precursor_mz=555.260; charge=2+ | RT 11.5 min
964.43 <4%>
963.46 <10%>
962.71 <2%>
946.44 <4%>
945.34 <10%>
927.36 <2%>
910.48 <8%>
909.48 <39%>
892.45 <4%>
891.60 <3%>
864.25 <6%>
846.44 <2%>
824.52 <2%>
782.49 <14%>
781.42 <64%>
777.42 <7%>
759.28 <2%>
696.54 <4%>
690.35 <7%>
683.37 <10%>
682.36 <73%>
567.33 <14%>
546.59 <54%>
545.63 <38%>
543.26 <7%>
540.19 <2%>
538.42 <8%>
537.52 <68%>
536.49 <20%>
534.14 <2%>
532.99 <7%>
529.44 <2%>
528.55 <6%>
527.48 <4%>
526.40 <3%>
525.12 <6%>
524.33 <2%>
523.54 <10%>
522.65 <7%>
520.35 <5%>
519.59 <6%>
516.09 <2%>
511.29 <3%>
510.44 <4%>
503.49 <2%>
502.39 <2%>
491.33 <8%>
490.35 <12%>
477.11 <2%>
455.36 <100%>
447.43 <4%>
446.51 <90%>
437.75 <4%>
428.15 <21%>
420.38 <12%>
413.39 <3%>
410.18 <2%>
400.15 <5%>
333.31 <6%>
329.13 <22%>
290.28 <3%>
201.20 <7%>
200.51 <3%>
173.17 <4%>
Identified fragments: y3+ 333.31, y4+ 420.38, y5+ 567.33, y6+ 682.36, y7+ 781.42, y8+ 909.48, y8++ 455.36, b2+ 201.20, b3+ 329.13, b4+ 428.15, b5+ 543.26, b6+ 690.35, b7+ 777.42, b9+ 963.46, y8-NH3+ 892.45, y8-H2O++ 446.51, b4-H2O+ 410.18, b7-H2O+ 759.28, b8-H2O+ 846.44, b9-H2O+ 945.34, a2+ 173.17, precursor-H2O++ 546.59, y6+ iso1 683.37, y7+ iso1 782.49, y8+ iso1 910.48, b9+ iso1 964.43
Top hit: AEQVDM[Oxidation]SSVK
Probability correct: 0.99
PTMs: oxidation on M6; Elemental formula: C44H76N12O19S; Monoisotopic mass: 1108.5070 Da; Explained intensity: 68%; Backbone bonds with an ion: 7 of 9; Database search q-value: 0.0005; From protein: Uncharacterized protein (ERS852511_05116, A0A174VBJ1); Residues: 18-27; Species: Bacteroides thetaiotaomicron; Observed mass: 1108.505 Da

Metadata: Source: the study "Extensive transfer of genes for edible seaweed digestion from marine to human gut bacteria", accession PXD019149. The specimen is from Bacteroides thetaiotaomicron. The sample: strain: 3731. For digestion, trypsin was used. Recorded with CID fragmentation (instrument: LTQ Orbitrap Classic). Fragment masses are of low resolution, good to about 0.5 m/z.